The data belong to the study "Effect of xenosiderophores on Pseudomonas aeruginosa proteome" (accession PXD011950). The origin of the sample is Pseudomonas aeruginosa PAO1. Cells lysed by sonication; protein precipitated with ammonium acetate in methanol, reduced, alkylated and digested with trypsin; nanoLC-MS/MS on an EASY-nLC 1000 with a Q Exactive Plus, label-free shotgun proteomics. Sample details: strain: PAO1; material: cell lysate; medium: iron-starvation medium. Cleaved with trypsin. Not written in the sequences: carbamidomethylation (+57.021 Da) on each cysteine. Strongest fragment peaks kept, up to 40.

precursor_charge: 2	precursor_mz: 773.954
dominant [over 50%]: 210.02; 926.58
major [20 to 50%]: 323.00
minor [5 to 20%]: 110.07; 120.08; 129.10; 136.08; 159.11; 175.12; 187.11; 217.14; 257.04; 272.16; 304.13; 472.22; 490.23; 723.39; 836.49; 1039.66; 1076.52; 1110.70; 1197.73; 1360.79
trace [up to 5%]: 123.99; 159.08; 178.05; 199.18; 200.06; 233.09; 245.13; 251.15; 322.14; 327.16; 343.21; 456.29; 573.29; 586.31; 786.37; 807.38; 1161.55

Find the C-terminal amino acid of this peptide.
Residue: arginine (R).

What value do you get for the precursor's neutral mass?
Evaluating 2 × (m/z − 1.00728) gives 1545.893 Da.

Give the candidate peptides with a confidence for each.
- SVYSALPLFLLAPR: 99%

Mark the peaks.
175.12: y1; 343.21: y3; 456.29: y4; 926.58: y8; 1039.66: y9; 1110.70: y10; 1197.73: y11; 1360.79: y12; 187.11: b2; 490.23: b5-18; 159.11: a2; 159.08: internal SA; 304.13: internal YSA-18; 322.14: internal YSA; 120.08: imm(F); 136.08: imm(Y)

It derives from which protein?
Nudix hydrolase domain-containing protein (PA4916, Q9HUP7), residues 145 to 158.

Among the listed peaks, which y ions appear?
y1, y3, y4, y8, y9, y10, y11 and y12.